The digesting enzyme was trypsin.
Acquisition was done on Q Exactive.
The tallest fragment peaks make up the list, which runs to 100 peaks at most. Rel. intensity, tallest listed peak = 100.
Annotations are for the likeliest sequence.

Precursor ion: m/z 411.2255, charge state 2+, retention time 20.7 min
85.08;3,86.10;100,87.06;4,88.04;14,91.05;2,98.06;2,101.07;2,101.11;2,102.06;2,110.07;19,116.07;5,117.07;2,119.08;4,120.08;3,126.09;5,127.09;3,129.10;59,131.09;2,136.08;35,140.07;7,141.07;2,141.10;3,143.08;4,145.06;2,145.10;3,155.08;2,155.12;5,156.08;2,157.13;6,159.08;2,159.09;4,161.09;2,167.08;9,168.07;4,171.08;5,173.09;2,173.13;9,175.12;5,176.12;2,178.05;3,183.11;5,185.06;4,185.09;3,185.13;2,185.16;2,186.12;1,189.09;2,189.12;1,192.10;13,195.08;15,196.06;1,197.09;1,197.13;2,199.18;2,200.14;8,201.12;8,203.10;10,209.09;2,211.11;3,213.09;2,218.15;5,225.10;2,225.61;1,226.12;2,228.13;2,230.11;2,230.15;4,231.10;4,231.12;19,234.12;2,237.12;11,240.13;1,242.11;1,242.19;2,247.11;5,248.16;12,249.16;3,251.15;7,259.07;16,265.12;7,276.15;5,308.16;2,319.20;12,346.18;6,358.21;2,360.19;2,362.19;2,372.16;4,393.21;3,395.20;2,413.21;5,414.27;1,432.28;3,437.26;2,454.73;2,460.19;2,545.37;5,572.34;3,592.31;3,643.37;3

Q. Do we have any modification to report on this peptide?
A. Yes, the peptide carries oxidation on M2.

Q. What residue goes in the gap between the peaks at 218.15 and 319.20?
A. With a residue mass of 101.05, threonine (T) matches the gap of 101.05.

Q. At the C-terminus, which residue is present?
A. K = lysine.

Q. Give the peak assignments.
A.
- 86.10: immonium L/I
- 101.11: immonium K
- 102.06: a1
- 129.10: y1-H2O
- 200.14: y2-H2O
- 201.12: y2-NH3
- 213.09: b2-CH4SO
- 218.15: y2
- 259.07: b2-H2O
- 319.20: y3
- 372.16: b3-H2O
- 414.27: y4-H2O
- 432.28: y4
- 545.37: y5

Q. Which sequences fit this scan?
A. EM[+15.9949]LITAK [0.98]

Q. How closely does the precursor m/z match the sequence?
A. We calculate m/z 411.2255, so the error is 0.0 ppm.

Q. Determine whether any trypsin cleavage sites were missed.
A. No missed sites.

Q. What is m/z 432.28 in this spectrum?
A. Identity of m/z 432.28: y4 - the last 4 residues (ITAK), charge 1+.